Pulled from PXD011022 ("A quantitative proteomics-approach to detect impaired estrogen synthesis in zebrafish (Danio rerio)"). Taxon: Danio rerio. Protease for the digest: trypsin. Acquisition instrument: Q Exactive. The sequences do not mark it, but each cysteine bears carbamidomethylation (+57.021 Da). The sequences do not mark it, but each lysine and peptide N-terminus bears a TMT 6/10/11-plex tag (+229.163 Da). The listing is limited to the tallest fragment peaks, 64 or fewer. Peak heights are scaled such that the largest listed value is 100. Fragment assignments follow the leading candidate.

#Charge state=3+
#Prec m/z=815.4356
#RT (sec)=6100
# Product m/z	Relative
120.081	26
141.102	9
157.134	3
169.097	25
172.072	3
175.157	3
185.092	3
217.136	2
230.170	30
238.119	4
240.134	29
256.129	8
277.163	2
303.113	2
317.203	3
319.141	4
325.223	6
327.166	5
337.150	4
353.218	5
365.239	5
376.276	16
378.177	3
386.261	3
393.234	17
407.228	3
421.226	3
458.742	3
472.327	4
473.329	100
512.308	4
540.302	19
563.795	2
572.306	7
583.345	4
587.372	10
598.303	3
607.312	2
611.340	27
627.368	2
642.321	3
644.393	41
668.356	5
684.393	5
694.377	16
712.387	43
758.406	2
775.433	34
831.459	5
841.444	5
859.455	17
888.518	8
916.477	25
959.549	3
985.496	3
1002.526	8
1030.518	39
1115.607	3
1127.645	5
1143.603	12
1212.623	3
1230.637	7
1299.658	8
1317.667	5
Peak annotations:
* 376.276 = y(1)
* 473.329 = y(2)
* 587.372 = y(3)
* 644.393 = y(4)
* 775.433 = y(5)
* 888.518 = y(6)
* 959.549 = y(7)
* 1127.645 = y(9)
* 393.234 = b(1)
* 540.302 = b(2)
* 611.340 = b(3)
* 712.387 = b(4)
* 859.455 = b(5)
* 916.477 = b(6)
* 1030.518 = b(7)
* 1143.603 = b(8)
* 1230.637 = b(9)
* 1317.667 = b(10)
* 627.368 = y(4)-17
* 758.406 = y(5)-17
* 694.377 = b(4)-18
* 841.444 = b(5)-18
* 1212.623 = b(9)-18
* 1299.658 = b(10)-18
* 365.239 = a(1)
* 512.308 = a(2)
* 583.345 = a(3)
* 684.393 = a(4)
* 831.459 = a(5)
* 1002.526 = a(7)
* 1115.607 = a(8)
* 141.102 = internal-PA-28
* 169.097 = internal-PA
* 172.072 = internal-GN
* 185.092 = internal-SP
* 238.119 = internal-SPA-18
* 240.134 = internal-PAA
* 256.129 = internal-SPA
* 303.113 = internal-MGN
* 319.141 = internal-FGN
* 327.166 = internal-SPAA
* 353.218 = internal-PAAI
* 120.081 = immonium F
* 230.170 = whole tag
Possible sequences:
  YFATFGNLSSPAAIMGNPK [very high, 99%]
Chemical formula: C107[13C]8H176N24[15N]2O30S
Monoisotopic mass: 2443.2975 Da
Bonds covered: 17 of 18
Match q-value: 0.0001
Neutral mass: 2443.285 Da